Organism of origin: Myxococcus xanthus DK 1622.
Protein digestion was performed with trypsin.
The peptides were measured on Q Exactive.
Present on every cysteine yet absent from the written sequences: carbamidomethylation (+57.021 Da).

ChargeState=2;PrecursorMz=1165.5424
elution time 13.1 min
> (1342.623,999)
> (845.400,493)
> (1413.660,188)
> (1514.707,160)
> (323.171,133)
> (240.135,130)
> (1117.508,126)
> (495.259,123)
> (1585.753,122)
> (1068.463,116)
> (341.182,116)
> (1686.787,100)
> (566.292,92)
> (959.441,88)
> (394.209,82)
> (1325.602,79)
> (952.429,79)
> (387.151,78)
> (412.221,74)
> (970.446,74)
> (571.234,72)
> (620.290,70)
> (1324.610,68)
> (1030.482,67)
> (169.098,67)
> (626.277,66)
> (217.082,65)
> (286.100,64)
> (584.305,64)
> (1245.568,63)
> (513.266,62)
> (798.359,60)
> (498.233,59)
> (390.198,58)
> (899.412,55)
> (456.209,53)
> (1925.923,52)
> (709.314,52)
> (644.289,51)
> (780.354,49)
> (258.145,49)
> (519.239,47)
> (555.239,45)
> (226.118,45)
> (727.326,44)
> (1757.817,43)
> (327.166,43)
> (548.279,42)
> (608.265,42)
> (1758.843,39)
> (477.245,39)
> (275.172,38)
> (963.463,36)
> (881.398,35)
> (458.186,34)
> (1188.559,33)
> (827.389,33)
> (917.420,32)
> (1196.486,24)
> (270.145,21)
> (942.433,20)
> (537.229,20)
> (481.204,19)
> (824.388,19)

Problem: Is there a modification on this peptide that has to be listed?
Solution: Negative.

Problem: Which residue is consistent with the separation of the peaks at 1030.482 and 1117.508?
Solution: Difference 87.026, in line with serine (S) (residue mass 87.032).

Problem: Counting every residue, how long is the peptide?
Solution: The peptide is 24 residues long.

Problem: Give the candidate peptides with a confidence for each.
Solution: TDSTPAATATAPGASANPQTEDQK
Confidence: 0.99

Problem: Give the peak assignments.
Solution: 275.172 y2; 390.198 y3; 519.239 y4; 620.290 y5; 845.400 y7; 959.441 y8; 1030.482 y9; 1117.508 y10; 1188.559 y11; 1245.568 y12; 1342.623 y13; 1413.660 y14; 1514.707 y15; 1585.753 y16; 1686.787 y17; 1757.817 y18; 1925.923 y20; 963.463 y20²⁺; 217.082 b2; 644.289 b7; 917.420 b10; 258.145 y2-NH3; 827.389 y7-H2O; 1324.610 y13-H2O; 1325.602 y13-NH3; 286.100 b3-H2O; 387.151 b4-H2O; 555.239 b6-H2O; 626.277 b7-H2O; 727.326 b8-H2O; 798.359 b9-H2O; 899.412 b10-H2O; 970.446 b11-H2O; 169.098 int PA; 226.118 int PQ; 240.135 int PAA; 270.145 int TPA; 327.166 int PQT; 341.182 int TPAA; 412.221 int PAATA; 456.209 int PQTE; 498.233 int PGASAN; 513.266 int PAATAT; 571.234 int PQTED